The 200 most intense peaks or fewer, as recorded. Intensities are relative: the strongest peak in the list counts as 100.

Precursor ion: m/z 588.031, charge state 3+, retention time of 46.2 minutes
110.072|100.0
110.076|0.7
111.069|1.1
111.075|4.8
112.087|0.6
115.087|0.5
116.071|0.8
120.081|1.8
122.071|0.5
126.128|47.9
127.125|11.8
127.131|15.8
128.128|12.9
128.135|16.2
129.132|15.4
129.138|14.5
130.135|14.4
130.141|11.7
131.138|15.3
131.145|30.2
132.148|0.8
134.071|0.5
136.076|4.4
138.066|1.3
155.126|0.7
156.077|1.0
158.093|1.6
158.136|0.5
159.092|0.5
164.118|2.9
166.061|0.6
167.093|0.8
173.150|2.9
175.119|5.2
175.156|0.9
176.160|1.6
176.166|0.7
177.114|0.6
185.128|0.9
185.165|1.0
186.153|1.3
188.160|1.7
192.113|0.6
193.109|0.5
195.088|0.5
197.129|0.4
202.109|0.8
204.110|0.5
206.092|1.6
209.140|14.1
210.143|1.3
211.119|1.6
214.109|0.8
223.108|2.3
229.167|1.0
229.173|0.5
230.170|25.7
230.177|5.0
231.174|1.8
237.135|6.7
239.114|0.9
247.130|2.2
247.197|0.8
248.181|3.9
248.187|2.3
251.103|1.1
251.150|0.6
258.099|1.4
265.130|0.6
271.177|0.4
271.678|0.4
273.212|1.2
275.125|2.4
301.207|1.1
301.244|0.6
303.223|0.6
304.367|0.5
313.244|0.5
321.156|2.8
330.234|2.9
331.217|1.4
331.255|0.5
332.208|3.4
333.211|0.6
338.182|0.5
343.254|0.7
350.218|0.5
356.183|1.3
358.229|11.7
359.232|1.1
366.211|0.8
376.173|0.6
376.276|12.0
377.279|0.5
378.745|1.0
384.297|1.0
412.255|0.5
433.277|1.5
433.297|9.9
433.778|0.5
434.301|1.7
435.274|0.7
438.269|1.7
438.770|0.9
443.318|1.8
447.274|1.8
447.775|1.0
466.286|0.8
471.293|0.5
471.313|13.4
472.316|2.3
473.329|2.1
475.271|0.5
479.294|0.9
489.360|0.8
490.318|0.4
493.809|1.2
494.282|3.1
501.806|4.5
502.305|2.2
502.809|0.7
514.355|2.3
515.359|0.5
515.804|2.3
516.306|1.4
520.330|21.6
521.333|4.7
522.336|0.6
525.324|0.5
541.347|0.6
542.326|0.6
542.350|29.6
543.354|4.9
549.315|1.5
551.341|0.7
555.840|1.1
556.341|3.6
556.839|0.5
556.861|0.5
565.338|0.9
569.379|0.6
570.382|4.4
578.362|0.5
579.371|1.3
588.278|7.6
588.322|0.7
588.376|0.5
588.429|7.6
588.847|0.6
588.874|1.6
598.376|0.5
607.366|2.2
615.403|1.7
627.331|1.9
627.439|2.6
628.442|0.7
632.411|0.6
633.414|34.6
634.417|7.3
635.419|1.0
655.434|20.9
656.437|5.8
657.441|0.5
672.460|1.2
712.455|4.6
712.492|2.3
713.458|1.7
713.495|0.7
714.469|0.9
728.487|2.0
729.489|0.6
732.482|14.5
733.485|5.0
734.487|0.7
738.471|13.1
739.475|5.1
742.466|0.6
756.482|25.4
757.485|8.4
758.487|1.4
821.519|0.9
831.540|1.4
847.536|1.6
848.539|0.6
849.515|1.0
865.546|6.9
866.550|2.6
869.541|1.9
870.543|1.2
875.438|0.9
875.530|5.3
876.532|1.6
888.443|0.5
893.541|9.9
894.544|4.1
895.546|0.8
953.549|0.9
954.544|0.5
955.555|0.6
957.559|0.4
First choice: [TMT6plex]-QLAITHHVLSGK[TMT6plex] [near certain, 99%]
Elemental formula: C74[13C]8H138N20[15N]2O20; Monoisotopic mass: 1761.0667 Da; Protein: UPF0696 protein C11orf68 (C11orf68, Q9H3H3); Protein positions: 158-169; Species: Homo sapiens
Fragment assignments:
110.072	imm(H)
111.075	imm(H) iso1
126.128	reporter ion
127.125	reporter ion
127.131	reporter ion
128.128	reporter ion
128.135	reporter ion
129.132	reporter ion
129.138	reporter ion
130.135	reporter ion
130.141	reporter ion
131.138	reporter ion
131.145	reporter ion
132.148	reporter ion iso1
185.128	internal LA
209.140	internal HV-CO
210.143	internal HV-CO iso1
211.119	internal TH-CO
230.170	tag ion
231.174	tag ion iso1
237.135	internal HV
239.114	internal TH
247.130	internal HH-CO
275.125	internal HH
330.234	a1
350.218	internal HVL
358.229	b1
359.232	b1 iso1
376.173	internal THH
376.276	y1
377.279	y1 iso1
433.297	y2
434.301	y2 iso1
435.274	y6^2
438.269	b6-H2O^2
438.770	b6-H2O^2 iso1
443.318	a2
447.274	b6^2
447.775	b6^2 iso1
471.313	b2
472.316	b2 iso1
514.355	a3
515.359	a3 iso1
515.804	b7^2
516.306	b7^2 iso1
520.330	y3
521.333	y3 iso1
522.336	y3 iso2
525.324	b3-NH3
542.350	b3
543.354	b3 iso1
565.338	b8^2
615.403	y4-H2O
627.439	a4
628.442	a4 iso1
633.414	y4
634.417	y4 iso1
635.419	y4 iso2
655.434	b4
656.437	b4 iso1
657.441	b4 iso2
728.487	a5
729.489	a5 iso1
732.482	y5
733.485	y5 iso1
734.487	y5 iso2
738.471	b5-H2O
739.475	b5-H2O iso1
756.482	b5
757.485	b5 iso1
758.487	b5 iso2
865.546	a6
866.550	a6 iso1
869.541	y6
870.543	y6 iso1
875.530	b6-H2O
876.532	b6-H2O iso1
893.541	b6
894.544	b6 iso1
895.546	b6 iso2

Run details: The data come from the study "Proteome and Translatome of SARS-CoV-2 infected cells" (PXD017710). Organism of origin: Homo sapiens. Sample details: run type: fraction series; material: cells; fraction: 8. Protease for the digest: trypsin. Spectra were acquired by HCD fragmentation; the instrument was Q Exactive HF.